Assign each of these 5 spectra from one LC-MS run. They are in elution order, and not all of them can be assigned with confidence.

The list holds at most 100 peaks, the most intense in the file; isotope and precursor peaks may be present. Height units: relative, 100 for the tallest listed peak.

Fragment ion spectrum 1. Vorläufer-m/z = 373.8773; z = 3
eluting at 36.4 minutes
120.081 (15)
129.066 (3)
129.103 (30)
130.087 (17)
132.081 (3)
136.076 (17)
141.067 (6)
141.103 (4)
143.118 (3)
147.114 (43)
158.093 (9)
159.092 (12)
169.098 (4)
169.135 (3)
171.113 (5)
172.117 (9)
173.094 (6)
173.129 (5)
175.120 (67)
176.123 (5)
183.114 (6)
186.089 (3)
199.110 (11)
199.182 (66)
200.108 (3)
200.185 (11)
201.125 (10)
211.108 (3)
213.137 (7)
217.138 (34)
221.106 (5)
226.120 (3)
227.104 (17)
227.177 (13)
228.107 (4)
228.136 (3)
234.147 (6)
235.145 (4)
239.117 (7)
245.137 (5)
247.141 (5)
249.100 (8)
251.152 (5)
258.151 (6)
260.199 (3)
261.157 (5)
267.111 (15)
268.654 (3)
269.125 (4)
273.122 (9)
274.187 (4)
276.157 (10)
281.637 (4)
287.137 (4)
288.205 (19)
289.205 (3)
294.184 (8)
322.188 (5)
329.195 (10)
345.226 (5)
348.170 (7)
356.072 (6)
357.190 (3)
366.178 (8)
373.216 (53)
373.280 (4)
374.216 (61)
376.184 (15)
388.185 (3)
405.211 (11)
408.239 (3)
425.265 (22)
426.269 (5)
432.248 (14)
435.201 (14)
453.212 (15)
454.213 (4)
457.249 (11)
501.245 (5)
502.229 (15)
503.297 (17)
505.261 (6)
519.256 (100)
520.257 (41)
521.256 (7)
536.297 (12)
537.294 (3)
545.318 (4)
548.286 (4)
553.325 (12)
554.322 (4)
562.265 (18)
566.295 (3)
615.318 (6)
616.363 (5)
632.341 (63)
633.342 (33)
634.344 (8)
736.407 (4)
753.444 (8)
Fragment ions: y1 175.120; y2 288.205; y3 425.265; y3(2+) 213.137; y4 553.325; y6 753.444; b2 267.111; b3 366.178; b4 453.212; b5 566.295; y1-NH3 158.093; y3-NH3 408.239; y4-NH3 536.297; y4-NH3(2+) 268.654; b2-H2O 249.100; b3-H2O 348.170; b4-H2O 435.201; b5-H2O 548.286; a2 239.117; y1 13C 176.123; y2 13C 289.205; y3 13C 426.269; b4 13C 454.213
Plausible peptides:
1) HEVSLQHLR with an M+1 precursor | 99%
Chemical formula: C48H79N17O14
Cleavages seen: 7 of 8
Precursor neutral mass: 1118.610 Da (M+1 peak)
Residues whose order the peaks leave open: H1-E2

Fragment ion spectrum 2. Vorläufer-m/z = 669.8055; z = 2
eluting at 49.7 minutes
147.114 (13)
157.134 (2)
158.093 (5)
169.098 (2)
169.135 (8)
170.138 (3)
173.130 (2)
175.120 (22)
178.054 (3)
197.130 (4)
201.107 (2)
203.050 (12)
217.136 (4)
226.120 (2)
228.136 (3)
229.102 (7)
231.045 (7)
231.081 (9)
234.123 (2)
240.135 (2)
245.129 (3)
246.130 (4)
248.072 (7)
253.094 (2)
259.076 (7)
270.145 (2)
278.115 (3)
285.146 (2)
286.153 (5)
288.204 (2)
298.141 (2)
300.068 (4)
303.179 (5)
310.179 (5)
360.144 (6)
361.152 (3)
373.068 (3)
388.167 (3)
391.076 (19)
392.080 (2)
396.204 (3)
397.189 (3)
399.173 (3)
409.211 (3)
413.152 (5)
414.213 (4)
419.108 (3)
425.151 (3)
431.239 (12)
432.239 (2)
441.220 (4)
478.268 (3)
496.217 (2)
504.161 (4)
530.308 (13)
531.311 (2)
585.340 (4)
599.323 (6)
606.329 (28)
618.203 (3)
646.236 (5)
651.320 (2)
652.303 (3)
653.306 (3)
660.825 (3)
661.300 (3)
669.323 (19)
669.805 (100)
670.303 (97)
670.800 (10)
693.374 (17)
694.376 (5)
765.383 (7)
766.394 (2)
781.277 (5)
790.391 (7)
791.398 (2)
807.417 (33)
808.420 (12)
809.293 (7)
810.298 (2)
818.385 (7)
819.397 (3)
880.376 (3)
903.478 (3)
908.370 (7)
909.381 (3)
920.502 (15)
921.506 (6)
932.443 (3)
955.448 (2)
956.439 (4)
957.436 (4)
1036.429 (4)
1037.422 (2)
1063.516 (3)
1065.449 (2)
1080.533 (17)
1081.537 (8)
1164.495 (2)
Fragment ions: y1 175.120; y2 303.179; y3 431.239; y4 530.308; y5 693.374; y6 807.417; y7 920.502; y8 1080.533; b2 259.076; b3 419.108; b5 646.236; b7 908.370; b8 1036.429; b9 1164.495; y1-NH3 158.093; y2-NH3 286.153; y3-NH3 414.213; y6-NH3 790.391; y7-NH3 903.478; a2 231.081; a7 880.376; p(2+) 669.805; internal LN 228.136; internal NY 278.115; internal C[+57.0215]LN 388.167; y3 13C 432.239; y4 13C 531.311; p(2+) 13C 670.303; p(2+) 13C2 670.800; y5 13C 694.376; y6-NH3 13C 791.398; y6 13C 808.420; b7 13C 909.381; y7 13C 921.506; y8 13C 1081.537
Plausible peptides:
1) M[+15.9949]E[-18.0106]C[+57.0215]LNYVQQR | 90%
Chemical formula: C55H87N17O18S2
Cleavages seen: 8 of 9
Protein's organism: Bombyx mori
Precursor neutral mass: 1337.596 Da
Residues whose order the peaks leave open: M1-E2

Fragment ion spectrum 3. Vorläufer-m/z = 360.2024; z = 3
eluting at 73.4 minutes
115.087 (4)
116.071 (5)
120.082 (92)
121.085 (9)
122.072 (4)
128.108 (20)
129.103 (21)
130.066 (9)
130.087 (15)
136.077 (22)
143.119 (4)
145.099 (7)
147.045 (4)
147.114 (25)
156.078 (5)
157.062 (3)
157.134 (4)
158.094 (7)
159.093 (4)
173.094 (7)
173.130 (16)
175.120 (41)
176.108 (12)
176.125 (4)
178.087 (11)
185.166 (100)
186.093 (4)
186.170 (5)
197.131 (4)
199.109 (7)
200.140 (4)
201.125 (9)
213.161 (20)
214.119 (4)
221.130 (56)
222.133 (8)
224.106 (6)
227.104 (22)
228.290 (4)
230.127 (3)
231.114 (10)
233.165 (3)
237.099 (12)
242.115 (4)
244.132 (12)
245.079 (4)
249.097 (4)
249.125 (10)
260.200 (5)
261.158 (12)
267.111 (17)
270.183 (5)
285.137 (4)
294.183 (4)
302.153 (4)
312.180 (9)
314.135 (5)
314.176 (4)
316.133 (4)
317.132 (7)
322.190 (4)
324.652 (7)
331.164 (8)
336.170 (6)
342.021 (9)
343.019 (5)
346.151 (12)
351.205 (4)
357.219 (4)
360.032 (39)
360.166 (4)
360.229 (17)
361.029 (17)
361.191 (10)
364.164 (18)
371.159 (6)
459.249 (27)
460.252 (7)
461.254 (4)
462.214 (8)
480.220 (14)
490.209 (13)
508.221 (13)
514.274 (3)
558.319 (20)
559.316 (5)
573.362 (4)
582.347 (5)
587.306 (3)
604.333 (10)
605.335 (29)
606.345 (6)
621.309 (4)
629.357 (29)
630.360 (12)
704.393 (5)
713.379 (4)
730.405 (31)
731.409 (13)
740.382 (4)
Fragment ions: y1 175.120; y2 312.180; y3 459.249; y3(2+) 230.127; y4 558.319; y5 629.357; y6 730.405; b2 201.125; y1-NH3 158.094; y6-NH3 713.379; a2 173.130; imm F 120.082; imm F 13C 121.085; y1 13C 176.125; y3 13C 460.252; y3 13C2 461.254; y5 13C 630.360; y6 13C 731.409
Plausible peptides:
1) VTFTAVFHR with an M+1 precursor | 99%
Chemical formula: C51H76N14O12
Cleavages seen: 7 of 8
Protein's organism: Bombyx mori
Precursor neutral mass: 1077.585 Da (M+1 peak)
Residues whose order the peaks leave open: V1-T2

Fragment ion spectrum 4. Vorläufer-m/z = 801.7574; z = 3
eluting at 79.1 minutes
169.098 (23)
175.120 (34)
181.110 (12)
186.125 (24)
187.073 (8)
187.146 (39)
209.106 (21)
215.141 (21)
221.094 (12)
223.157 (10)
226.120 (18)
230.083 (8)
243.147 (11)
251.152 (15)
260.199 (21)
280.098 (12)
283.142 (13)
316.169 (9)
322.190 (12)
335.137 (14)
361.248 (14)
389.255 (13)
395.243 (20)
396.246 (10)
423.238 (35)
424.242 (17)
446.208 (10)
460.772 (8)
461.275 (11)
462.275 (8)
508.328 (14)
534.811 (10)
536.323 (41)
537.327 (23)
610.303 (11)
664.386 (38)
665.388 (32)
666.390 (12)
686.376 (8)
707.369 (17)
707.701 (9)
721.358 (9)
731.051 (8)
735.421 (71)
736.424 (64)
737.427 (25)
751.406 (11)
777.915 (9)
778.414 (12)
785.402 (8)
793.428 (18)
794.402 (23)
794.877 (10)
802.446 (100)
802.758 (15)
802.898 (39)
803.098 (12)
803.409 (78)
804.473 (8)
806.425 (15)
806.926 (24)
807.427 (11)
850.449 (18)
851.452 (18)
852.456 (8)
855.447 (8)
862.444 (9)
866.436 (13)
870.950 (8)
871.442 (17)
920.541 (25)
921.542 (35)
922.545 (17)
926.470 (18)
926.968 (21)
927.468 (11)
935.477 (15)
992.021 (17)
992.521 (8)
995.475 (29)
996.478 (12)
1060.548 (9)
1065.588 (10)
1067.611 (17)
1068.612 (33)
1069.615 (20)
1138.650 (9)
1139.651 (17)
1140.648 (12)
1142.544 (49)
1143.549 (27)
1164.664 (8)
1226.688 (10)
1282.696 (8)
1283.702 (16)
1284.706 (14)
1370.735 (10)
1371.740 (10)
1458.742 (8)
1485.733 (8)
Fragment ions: y1 175.120; y3 389.255; y6 735.421; y7 920.541; y7(2+) 460.772; y8 1067.611; y9 1138.650; y11 1282.696; b2 215.141; b4 423.238; b5 536.323; b6 664.386; b7 793.428; b8 850.449; y3-H2O(2+) 186.125; a2 187.146; a4 395.243; a5 508.328; internal LAH 322.190; a4 13C 396.246; b4 13C 424.242; b5 13C 537.327; b6 13C 665.388; b6 13C2 666.390; y6 13C 736.424; y6 13C2 737.427; b8 13C 851.452; b8 13C2 852.456
Plausible peptides:
1) TLAHLQEGPSSGSAFK[+57.0215]AQFTIR | 75%
2) none of these | 25%
Precursor neutral mass: 2402.250 Da

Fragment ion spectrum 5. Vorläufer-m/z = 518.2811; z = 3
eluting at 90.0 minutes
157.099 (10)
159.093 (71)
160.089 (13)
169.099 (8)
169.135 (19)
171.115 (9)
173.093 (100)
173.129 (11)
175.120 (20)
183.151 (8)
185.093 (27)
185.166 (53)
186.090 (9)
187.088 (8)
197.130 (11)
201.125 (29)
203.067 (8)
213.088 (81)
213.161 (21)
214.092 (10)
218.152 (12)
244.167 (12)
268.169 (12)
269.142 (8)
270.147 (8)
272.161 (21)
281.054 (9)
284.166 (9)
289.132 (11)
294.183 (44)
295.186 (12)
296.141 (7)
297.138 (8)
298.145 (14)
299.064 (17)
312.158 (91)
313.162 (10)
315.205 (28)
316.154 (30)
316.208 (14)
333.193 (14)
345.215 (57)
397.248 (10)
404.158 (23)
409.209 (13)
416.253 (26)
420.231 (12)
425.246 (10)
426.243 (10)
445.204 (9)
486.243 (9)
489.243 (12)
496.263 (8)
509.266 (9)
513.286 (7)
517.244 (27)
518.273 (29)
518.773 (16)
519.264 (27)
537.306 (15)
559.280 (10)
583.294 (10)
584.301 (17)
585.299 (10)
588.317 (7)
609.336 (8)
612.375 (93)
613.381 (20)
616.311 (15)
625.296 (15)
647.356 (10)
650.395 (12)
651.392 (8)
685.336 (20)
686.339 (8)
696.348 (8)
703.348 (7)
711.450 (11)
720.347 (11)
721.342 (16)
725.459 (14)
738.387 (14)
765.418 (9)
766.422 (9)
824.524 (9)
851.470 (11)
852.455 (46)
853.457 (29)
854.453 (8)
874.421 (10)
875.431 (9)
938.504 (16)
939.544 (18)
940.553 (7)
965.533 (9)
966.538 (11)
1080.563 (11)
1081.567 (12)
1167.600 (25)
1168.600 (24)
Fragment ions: y2 294.183; y3 409.209; y4 537.306; y5 650.395; y6 765.418; y7 852.455; y8 965.533; y9 1080.563; y10 1167.600; y10(2+) 584.301; b2 173.093; b3 272.161; a3 244.167; internal LSD 316.154; y2 13C 295.186; y6 13C 766.422; y7 13C 853.457; y7 13C2 854.453; y8 13C 966.538; y9 13C 1081.567; y10 13C 1168.600
Plausible peptides:
1) TAVLSDISDIKDFK with an M+1 precursor | 90%
Chemical formula: C69H114N16O24
Cleavages seen: 11 of 13
Precursor neutral mass: 1551.821 Da (M+1 peak)
Residues whose order the peaks leave open: T1-A2, F13-K14

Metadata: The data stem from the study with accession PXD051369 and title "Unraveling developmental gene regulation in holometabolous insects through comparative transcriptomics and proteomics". This one is from Bombyx mori. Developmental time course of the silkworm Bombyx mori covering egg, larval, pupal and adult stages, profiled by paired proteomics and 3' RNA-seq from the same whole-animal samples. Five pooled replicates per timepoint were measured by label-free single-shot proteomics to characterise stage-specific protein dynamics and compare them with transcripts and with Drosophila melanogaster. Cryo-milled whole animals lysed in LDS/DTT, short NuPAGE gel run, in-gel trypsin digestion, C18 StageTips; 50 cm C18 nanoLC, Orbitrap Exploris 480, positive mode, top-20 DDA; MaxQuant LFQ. The sample: material: whole animal; time: egg, freshly laid (white); stage: egg. Digestion was done with trypsin. How were the spectra acquired? On Orbitrap Exploris 480, using HCD.